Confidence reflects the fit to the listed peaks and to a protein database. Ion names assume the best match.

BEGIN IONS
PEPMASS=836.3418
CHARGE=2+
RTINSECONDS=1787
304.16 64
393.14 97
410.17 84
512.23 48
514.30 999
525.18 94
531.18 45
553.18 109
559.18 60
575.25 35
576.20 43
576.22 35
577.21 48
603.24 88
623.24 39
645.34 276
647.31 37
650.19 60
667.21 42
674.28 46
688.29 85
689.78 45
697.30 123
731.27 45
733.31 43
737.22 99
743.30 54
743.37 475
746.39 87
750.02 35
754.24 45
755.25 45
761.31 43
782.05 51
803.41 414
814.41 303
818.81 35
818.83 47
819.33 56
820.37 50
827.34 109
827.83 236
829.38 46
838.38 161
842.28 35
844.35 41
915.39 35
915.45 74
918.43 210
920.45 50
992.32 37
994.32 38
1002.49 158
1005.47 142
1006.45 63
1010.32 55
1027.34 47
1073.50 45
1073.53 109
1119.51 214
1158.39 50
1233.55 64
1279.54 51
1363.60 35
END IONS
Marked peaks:
y2: 304.16
y4: 514.30
y5: 645.34
y6: 746.39
y7: 803.41
y8: 918.43
y9: 1005.47
y10: 1119.51
y11: 1279.54
y12(2+): 697.30
b3: 393.14
b4: 553.18
b5: 667.21
b6: 754.24
b9: 1027.34
b10: 1158.39
y12-H2O(2+): 688.29
b5-NH3: 650.19
b6-NH3: 737.22
b9-NH3: 1010.32
a4: 525.18
parent-H2O(2+): 827.34
parent-NH3(2+): 827.83
Proposed peptide: YDNC[Carbamidomethyl]NSDGTMPIER, 99%
Elemental formula: C66H102N20O27S2
Calculated monoisotopic mass: 1670.6665 Da
Precursor mass error: +1.5 ppm
Bonds covered: 10 of 13
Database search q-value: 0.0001
Precursor neutral mass: 1670.669 Da

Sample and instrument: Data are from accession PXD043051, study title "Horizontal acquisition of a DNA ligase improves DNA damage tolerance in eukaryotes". Sample origin: Adineta vaga. Sample details: material: whole animal soluble protein extract. Digestion protease: trypsin. MS used: timsTOF Pro.